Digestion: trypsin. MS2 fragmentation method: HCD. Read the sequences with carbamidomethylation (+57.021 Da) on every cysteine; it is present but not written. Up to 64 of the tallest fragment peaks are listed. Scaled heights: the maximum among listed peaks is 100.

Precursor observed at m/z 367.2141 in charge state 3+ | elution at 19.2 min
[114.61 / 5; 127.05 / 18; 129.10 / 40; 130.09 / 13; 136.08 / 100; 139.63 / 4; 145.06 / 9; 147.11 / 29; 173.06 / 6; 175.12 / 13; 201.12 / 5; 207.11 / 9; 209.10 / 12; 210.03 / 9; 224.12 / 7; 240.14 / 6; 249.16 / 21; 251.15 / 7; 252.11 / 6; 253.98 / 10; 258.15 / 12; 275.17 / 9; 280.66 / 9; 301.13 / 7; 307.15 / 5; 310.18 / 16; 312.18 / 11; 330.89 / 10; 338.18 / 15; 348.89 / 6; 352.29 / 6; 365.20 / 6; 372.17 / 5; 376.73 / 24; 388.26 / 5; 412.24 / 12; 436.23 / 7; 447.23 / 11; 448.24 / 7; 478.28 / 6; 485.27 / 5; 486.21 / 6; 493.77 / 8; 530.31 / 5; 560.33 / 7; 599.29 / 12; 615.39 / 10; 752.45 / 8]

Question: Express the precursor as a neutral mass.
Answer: (m/z − 1.00728) × 3 = 1098.620 Da.

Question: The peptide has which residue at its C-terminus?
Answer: K = lysine.

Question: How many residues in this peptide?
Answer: The peptide has 9 residues.

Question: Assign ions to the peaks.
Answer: 136.08 -> immonium Y, 129.10 -> y1-H2O, 147.11 -> y1, 376.73 -> y6 2+, 249.16 -> a2, 130.09 -> y1-NH3, 258.15 -> y2-NH3, 209.10 -> internal-AH, 412.24 -> y7 2+, 599.29 -> b5, 615.39 -> y5, 275.17 -> y2, 752.45 -> y6, 493.77 -> y8 2+, 436.23 -> internal-AHNI, 478.28 -> internal-HNII, 486.21 -> internal-YAHN, 252.11 -> internal-HN, 365.20 -> internal-HNI, 388.26 -> y3, 372.17 -> internal-YAH

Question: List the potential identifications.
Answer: LYAHNIIQK (high)

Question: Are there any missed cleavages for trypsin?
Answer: None were missed.

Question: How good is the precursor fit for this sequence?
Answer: The calculated m/z equals 367.2135; accordingly, the error equals +1.7 ppm.

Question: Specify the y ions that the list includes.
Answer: y1, y2, y3, y5, y6, y7 and y8.

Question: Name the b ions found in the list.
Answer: b5.